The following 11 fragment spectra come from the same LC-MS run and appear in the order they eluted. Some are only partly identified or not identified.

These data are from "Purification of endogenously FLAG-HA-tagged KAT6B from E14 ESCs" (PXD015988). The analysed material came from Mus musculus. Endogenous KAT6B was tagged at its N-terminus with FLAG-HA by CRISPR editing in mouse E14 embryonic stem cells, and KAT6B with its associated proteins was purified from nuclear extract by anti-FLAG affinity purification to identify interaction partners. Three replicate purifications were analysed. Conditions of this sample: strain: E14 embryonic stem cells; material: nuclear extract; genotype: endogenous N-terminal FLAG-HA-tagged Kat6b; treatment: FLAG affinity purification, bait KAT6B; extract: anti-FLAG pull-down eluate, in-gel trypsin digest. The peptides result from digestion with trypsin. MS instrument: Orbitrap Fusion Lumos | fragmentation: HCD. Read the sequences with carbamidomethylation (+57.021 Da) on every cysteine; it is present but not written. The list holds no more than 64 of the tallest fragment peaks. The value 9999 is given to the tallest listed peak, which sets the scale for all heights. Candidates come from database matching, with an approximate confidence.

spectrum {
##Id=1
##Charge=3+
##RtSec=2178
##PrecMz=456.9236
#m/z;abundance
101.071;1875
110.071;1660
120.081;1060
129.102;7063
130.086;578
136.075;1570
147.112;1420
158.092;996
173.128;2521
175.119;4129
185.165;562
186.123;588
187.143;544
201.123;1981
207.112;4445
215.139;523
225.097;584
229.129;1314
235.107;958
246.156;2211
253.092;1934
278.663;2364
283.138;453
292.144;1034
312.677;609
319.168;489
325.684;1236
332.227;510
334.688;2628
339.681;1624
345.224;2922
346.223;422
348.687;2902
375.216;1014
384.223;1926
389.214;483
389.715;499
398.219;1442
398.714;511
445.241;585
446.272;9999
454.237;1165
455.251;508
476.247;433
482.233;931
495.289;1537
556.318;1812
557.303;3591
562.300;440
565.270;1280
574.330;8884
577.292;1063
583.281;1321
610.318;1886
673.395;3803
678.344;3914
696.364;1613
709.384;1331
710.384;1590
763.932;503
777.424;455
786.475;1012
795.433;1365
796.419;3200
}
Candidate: TKDHTLVQTVAR
Reliability: very high
What each peak is: y1 at 175.119, y2 at 246.156, y3 at 345.224, y4 at 446.272, y5 at 574.330, y6 at 673.395, y7 at 786.475, b4 at 482.233, b5 at 583.281, b5++ at 292.144, b6 at 696.364, b6++ at 348.687, b7 at 795.433, b7++ at 398.219, b10++ at 562.300, y1-NH3 at 158.092, y2-NH3 at 229.129, y5-H2O at 556.318, y5-NH3 at 557.303, y5-H2O++ at 278.663, b5-H2O at 565.270, b5-H2O++ at 283.138, b6-H2O at 678.344, b6-H2O++ at 339.681, b7-H2O at 777.424, b7-H2O++ at 389.214, a4 at 454.237, TV-CO internal at 173.128, TL-CO internal at 187.143, TV internal at 201.123, TL internal at 215.139, DH-CO internal at 225.097, DH internal at 253.092, immonium Q at 101.071, immonium H at 110.071

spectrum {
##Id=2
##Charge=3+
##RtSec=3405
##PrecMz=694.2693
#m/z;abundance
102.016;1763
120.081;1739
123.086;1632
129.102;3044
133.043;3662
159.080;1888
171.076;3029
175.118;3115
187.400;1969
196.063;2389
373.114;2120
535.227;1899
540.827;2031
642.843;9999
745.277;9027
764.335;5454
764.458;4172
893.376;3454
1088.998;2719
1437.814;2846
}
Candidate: EHDDTFPDCAETQEACR
Reliability: high
What each peak is: y1 at 175.118, y4 at 535.227, y6 at 764.335, y7 at 893.376, b6 at 745.277, PDC internal at 373.114, immonium F at 120.081, immonium C(cam) at 133.043

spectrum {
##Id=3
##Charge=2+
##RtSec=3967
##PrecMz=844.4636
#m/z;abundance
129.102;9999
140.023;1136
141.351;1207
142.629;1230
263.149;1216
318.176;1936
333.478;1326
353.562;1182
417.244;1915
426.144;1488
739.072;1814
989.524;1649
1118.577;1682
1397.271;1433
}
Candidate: ISIKQESADVSLVGNK
Reliability: high
What each peak is: y3 at 318.176, y4 at 417.244, y10 at 989.524, y11 at 1118.577, y1-H2O at 129.102

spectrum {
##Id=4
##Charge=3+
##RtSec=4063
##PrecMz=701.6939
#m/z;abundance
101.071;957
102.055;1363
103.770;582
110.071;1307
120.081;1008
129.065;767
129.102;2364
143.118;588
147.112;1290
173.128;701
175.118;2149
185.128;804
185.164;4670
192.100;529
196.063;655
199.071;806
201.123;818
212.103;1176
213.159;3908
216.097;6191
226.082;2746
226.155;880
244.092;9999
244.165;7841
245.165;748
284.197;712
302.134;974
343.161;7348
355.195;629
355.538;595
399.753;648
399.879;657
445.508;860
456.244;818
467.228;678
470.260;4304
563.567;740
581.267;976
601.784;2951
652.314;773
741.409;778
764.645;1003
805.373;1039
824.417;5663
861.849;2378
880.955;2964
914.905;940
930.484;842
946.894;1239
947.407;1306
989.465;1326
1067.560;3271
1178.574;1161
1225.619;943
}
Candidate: NEVLPSTHGTPASASALPEPK
Reliability: high
What each peak is: y1 at 147.112, y2 at 244.165, y4 at 470.260, y7 at 741.409, y11 at 1067.560, y13 at 1225.619, y17++ at 824.417, y18++ at 880.955, y19++ at 930.484, b2 at 244.092, b3 at 343.161, b4 at 456.244, y1-H2O at 129.102, y2-H2O at 226.155, y3-H2O at 355.195, b2-H2O at 226.082, a2 at 216.097, AL internal at 185.128, VL-CO internal at 185.164, VL internal at 213.159, PSTHGT internal at 581.267, immonium E at 102.055, immonium H at 110.071

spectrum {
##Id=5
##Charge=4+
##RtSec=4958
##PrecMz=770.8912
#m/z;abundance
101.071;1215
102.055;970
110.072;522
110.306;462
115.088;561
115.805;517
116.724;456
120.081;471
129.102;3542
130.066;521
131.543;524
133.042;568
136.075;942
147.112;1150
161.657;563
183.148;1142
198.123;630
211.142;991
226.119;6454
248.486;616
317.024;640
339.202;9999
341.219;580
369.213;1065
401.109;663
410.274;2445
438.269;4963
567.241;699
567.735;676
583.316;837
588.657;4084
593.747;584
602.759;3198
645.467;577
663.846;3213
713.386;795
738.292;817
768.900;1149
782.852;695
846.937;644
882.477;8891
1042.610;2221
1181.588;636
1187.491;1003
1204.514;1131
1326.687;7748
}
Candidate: QKVTEECEEAIPQLVPIGETPDKENVK
Reliability: low
What each peak is: y1 at 147.112, y12 at 1326.687, y12++ at 663.846, y13++ at 713.386, y16++ at 882.477, y16+++ at 588.657, b9++ at 567.241, b10 at 1204.514, b10++ at 602.759, y1-H2O at 129.102, b3-NH3 at 339.202, b10-NH3 at 1187.491, a1 at 101.071, IP-CO internal at 183.148, PQ-CO internal at 198.123, IP internal at 211.142, PQ internal at 226.119, QLV internal at 341.219, PQLV internal at 438.269, immonium E at 102.055, immonium C(cam) at 133.042

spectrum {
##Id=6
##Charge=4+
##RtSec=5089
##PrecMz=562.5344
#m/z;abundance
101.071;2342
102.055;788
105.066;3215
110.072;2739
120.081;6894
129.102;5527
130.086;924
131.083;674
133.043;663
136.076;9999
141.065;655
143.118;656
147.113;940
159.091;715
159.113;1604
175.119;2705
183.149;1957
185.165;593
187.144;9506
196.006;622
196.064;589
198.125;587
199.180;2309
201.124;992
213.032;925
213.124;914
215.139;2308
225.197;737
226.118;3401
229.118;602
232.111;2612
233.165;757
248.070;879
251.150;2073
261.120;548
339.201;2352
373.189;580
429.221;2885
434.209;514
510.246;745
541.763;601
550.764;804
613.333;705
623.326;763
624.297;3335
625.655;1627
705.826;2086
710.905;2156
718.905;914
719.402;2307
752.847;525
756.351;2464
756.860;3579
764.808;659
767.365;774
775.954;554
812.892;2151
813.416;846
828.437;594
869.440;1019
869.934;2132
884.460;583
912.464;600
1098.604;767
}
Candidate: CVLHLLTYFQDERHPYR
Reliability: very high
What each peak is: y1 at 175.119, y6++ at 429.221, y8++ at 550.764, y9++ at 624.297, y10++ at 705.826, y11++ at 756.351, y12++ at 812.892, y13++ at 869.440, y14+++ at 625.655, b3 at 373.189, b4 at 510.246, b5 at 623.326, y8-H2O++ at 541.763, a1 at 133.043, a2 at 232.111, immonium Q at 101.071, immonium E at 102.055, immonium H at 110.072, immonium F at 120.081, immonium Y at 136.076, y11++ iso1 at 756.860

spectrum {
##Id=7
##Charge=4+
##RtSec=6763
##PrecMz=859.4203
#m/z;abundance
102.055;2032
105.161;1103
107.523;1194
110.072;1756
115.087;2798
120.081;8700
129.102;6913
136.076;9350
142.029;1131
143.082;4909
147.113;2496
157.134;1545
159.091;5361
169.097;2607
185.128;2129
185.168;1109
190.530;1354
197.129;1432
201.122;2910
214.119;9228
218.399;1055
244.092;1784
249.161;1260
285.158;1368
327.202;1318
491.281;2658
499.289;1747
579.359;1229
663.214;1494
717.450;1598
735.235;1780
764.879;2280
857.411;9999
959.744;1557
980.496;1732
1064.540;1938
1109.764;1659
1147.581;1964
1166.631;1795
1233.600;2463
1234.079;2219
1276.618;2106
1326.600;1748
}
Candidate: AAALATVNAWAEQTGM(ox)KEWLEGEDLSEELKK
Reliability: high
What each peak is: y1 at 147.113, y10 at 1147.581, y11 at 1276.618, y21++ at 1233.600, b2 at 143.082, b3 at 214.119, b4 at 327.202, b6 at 499.289, y1-H2O at 129.102, b17-NH3++ at 857.411, a2 at 115.087, VNA internal at 285.158, immonium E at 102.055, immonium W at 159.091

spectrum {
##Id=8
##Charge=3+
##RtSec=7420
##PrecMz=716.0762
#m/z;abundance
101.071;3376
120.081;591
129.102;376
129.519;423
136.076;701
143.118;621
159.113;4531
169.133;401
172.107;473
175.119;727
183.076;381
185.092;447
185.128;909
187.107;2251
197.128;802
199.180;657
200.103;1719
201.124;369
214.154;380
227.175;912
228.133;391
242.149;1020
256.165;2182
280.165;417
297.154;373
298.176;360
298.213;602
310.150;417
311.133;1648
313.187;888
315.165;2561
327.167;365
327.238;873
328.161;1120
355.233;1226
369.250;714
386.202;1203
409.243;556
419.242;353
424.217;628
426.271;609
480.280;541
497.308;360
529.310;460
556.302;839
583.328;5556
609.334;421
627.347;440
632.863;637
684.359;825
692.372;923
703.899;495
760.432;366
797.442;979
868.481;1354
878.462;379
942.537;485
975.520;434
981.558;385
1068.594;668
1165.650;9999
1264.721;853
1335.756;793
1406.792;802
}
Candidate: SVQAQLLAAVPSLALQHMLR
Reliability: very high
What each peak is: y1 at 175.119, y3 at 419.242, y4 at 556.302, y5 at 684.359, y6 at 797.442, y7 at 868.481, y9 at 1068.594, y10++ at 583.328, y11 at 1264.721, y11++ at 632.863, y12 at 1335.756, y13 at 1406.792, y13++ at 703.899, b2 at 187.107, b3 at 315.165, b4 at 386.202, b6 at 627.347, b12 at 1165.650, b3-H2O at 297.154, b6-H2O at 609.334, a2 at 159.113, VP-CO internal at 169.133, QA-CO internal at 172.107, PS internal at 185.092, LA internal at 185.128, VP internal at 197.128, LL-CO internal at 199.180, QA internal at 200.103, SL internal at 201.124, QL-CO internal at 214.154, LL internal at 227.175, VQ internal at 228.133, QL internal at 242.149, LAA internal at 256.165, PSL-H2O internal at 280.165, PSL internal at 298.176, LLA internal at 298.213, AQL internal at 313.187, QAQ internal at 328.161, QLL internal at 355.233, LLAA internal at 369.250, AQLL internal at 426.271, immonium Q at 101.071

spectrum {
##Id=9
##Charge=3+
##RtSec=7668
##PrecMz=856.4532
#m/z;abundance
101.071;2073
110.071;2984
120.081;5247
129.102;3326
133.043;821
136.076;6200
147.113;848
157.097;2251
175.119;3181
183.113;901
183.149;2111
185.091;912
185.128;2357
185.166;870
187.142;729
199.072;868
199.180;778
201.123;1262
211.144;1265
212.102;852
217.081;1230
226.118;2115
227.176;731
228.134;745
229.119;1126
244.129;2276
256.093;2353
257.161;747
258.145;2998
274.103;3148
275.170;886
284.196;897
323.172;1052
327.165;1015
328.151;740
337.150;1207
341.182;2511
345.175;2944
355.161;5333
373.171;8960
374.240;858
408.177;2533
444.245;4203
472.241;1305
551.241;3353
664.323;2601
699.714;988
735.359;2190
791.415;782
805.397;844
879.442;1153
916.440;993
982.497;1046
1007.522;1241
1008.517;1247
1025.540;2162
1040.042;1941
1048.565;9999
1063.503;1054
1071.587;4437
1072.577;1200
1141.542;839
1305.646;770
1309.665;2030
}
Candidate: VGSEVPGSVISFVTHPWDVSLVQK
Reliability: high
What each peak is: y1 at 147.113, y2 at 275.170, y3 at 374.240, y9 at 1071.587, y19++ at 1048.565, b2 at 157.097, b3 at 244.129, b4 at 373.171, b5 at 472.241, y2-H2O at 257.161, y2-NH3 at 258.145, y19-NH3++ at 1040.042, b3-H2O at 226.118, b4-H2O at 355.161, a2 at 129.102, a4 at 345.175, a5 at 444.245, IS-H2O internal at 183.113, SE-H2O internal at 199.072, IS internal at 201.123, SE internal at 217.081, VQ internal at 228.134, EV internal at 229.119, GSE-H2O internal at 256.093, GSE internal at 274.103, VPGS internal at 341.182, immonium Q at 101.071, immonium H at 110.071, immonium F at 120.081

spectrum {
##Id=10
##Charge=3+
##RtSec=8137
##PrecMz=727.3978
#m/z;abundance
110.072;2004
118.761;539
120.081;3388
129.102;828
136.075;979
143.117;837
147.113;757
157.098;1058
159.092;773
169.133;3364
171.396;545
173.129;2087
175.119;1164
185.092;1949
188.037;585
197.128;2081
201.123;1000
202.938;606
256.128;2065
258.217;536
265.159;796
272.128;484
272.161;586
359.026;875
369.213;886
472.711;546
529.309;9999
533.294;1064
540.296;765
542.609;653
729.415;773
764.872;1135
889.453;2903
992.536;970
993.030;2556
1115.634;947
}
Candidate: VPSALVTLHM(ox)LLCSIPLSGR
Reliability: high
What each peak is: y1 at 175.119, y5 at 529.309, y5++ at 265.159, y7 at 729.415, y8 at 889.453, y10 at 1115.634, y18++ at 992.536, b2 at 197.128, b10++ at 533.294, a2 at 169.133, PS-CO internal at 157.098, VT-CO internal at 173.129, PS internal at 185.092, VT internal at 201.123, PSA internal at 256.128, SAL internal at 272.161, PSAL internal at 369.213, immonium H at 110.072

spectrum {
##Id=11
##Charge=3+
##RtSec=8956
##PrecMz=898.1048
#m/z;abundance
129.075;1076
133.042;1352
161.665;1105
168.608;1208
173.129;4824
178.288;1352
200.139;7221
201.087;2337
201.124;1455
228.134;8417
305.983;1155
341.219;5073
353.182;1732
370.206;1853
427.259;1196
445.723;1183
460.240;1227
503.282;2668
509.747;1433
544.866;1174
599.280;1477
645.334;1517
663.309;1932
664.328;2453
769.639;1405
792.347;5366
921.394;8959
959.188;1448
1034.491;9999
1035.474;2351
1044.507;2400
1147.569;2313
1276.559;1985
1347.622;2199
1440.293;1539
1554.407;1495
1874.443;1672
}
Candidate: NILIM(ox)AGDEASTIAEIIEECGGLEK
Reliability: high
What each peak is: y5 at 503.282, y6 at 663.309, y7 at 792.347, y8 at 921.394, y9 at 1034.491, y10 at 1147.569, y12 at 1347.622, b2 at 228.134, b3 at 341.219, b10 at 1044.507, a2 at 200.139, EA internal at 201.087, immonium C(cam) at 133.042